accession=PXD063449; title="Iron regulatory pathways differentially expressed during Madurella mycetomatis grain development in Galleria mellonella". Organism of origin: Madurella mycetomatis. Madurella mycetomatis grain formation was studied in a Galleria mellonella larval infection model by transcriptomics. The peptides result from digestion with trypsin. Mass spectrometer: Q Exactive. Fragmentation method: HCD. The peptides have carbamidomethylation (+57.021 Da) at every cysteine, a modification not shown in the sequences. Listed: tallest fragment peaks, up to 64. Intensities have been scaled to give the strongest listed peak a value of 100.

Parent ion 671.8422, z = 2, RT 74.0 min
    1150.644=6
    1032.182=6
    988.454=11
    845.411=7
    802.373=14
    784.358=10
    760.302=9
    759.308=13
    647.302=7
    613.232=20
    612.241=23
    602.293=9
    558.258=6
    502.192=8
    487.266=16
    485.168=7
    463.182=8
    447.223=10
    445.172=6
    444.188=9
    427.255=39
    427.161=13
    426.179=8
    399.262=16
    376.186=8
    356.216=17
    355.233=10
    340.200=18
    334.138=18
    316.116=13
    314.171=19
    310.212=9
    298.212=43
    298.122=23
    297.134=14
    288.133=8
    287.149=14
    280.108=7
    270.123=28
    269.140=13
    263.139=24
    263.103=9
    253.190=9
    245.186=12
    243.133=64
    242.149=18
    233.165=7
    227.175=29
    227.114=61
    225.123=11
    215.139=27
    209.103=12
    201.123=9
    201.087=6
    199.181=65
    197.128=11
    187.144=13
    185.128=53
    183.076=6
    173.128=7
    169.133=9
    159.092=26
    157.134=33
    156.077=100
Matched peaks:
y1: 156.077
y2: 227.114
y3: 340.200
y4: 487.266
y5: 602.293
y7: 802.373
y8: 988.454
b2: 227.175
b3: 355.233
y2-H2O: 209.103
y7-H2O: 784.358
a2: 199.181
internal EAD: 316.116
internal ADF: 334.138
internal DFL: 376.186
internal QWE-H2O: 426.179
internal QWE: 444.188
internal ADFL: 447.223
internal EADF: 463.182
internal WEAD: 502.192
imm(W): 159.092
Candidate: ILQWEADFLAH - 99%
Modifications: none | Monoisotopic mass: 1341.6717 Da | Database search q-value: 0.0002 | Source protein: ATP synthase subunit alpha (MMYC01_208904, A0A175VRU2) | Neutral mass: 1341.670 Da